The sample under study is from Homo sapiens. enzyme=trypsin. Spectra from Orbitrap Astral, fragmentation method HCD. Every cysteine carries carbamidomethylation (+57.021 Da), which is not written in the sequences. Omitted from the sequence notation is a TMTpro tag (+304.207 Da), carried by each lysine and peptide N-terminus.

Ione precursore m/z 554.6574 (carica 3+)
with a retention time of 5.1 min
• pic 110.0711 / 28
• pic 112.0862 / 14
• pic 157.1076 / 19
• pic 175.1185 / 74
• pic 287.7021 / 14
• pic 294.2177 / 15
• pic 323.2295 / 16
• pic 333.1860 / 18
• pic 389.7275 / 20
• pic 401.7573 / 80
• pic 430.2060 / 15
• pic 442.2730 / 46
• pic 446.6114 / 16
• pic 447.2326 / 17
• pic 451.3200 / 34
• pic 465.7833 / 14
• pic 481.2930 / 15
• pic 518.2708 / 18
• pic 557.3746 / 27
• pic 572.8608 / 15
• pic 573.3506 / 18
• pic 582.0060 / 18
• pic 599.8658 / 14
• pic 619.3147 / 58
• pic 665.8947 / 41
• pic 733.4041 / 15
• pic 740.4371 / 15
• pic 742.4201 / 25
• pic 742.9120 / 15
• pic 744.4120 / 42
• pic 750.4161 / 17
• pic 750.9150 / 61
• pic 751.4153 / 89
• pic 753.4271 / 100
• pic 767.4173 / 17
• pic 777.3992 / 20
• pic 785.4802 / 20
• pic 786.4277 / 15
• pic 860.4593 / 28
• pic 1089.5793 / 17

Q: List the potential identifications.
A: LRLDQLTANSAR
Conf.: high, 99%

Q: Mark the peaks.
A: 112.0862 = immonium R-NH3, 157.1076 = y1-H2O, 175.1185 = y1, 287.7021 = b2^2, 333.1860 = y3, 401.7573 = b4^2, 430.2060 = y4-NH3, 447.2326 = y4, 465.7833 = b5^2, 518.2708 = y5, 557.3746 = b2-NH3, 572.8608 = b7^2, 599.8658 = b8-NH3^2, 619.3147 = y6, 785.4802 = b4-NH3, 860.4593 = y8